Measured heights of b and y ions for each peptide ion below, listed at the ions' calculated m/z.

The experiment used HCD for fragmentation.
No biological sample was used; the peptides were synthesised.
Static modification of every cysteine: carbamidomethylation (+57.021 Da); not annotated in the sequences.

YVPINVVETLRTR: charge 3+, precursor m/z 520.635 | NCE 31
175.119 1 y1
263.139 6 b2
437.759 3 y7++
487.293 3 y8++
544.315 35 y9++
600.857 13 y10++
649.383 100 y11++

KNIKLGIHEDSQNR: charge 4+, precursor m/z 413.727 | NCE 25
175.119 10 y1
252.630 13 y4++
289.162 44 y2
299.208 11 b5++
302.196 8 b8+++
345.210 11 b9+++
356.229 14 b3
383.552 45 b10+++
390.195 25 y10+++
412.563 10 b11+++
417.220 27 y3
443.194 13 y7++
452.790 28 b8++
484.324 15 b4
504.252 54 y4
508.602 78 y13+++
528.247 100 y9++
574.825 9 b10++
584.789 53 y10++
618.341 15 b11++
619.279 37 y5
648.836 14 y11++
748.322 16 y6

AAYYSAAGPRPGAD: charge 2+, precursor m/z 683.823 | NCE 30
134.045 2 y1
143.081 7 b2
306.145 47 b3
359.156 14 y4
469.208 4 b4
515.257 2 y5
531.254 2 y11++
556.240 8 b5
612.310 33 y6
612.786 3 y12++
617.304 11 b13++
627.277 5 b6
669.331 88 y7
698.314 3 b7
740.369 69 y8
811.406 52 y9
898.438 100 y10
1008.490 9 b10
1061.501 43 y11
1224.564 7 y12